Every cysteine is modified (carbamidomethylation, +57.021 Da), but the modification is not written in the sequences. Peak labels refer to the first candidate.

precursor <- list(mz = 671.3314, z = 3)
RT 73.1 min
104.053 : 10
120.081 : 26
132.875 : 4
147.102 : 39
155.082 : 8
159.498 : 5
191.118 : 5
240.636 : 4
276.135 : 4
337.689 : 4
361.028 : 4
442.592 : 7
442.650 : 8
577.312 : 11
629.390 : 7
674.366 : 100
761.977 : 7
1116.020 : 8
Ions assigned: 577.312 (y5), 674.366 (y6 +P), 337.689 (y6++), 276.135 (b3 +AFG), 191.118 (a2), 155.082 (internal PG), 104.053 (Imm-M), 120.081 (Imm-F)
Ranking:
1) AFGLQGIGSFDNMPGMITR: 0.60
2) something unlisted: 0.40

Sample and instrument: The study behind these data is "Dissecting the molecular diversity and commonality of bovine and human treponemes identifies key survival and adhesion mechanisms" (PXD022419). The sample: material: cell pellet. The protease here was trypsin. The mass spectrometer was Q Exactive.